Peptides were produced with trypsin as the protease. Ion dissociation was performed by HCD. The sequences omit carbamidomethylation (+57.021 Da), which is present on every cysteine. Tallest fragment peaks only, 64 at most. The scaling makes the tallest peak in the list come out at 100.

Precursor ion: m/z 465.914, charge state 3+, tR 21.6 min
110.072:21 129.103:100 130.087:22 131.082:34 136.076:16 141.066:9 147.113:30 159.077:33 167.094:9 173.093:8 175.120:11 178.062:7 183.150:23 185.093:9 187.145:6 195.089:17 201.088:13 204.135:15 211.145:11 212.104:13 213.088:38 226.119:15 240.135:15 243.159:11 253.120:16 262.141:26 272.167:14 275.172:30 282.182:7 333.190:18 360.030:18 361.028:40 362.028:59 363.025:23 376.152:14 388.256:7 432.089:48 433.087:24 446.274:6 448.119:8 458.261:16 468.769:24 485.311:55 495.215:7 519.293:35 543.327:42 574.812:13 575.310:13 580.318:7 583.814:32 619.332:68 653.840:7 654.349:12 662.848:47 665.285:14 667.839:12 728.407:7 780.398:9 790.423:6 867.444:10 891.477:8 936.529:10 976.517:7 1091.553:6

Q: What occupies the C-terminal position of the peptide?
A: The residue is lysine (K).

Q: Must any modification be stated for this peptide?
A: No, there is none to report.

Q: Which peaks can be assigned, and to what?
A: y1-18 129.103 | y1-17 130.087 | a2 131.082 | b2-18 141.066 | y1 147.113 | b2 159.077 | b3-18 212.104 | y2 262.141 | y6-18^2 333.190 | y4 458.261 | y8^2 468.769 | y9^2 519.293 | y10-18^2 574.812 | y10-18^2 M+1 575.310 | y10^2 583.814 | y11^2 619.332 | y12-18^2 653.840 | y12^2 662.848 | y8 936.529

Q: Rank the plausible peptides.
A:
  ASAETPRPQPVDK	high

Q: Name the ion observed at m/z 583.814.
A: At m/z 583.814: y10^2, corresponding to the last 10 residues (ETPRPQPVDK), charge 2+.

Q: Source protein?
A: RING finger protein 214 (RNF214, Q8ND24), residues 542 to 554.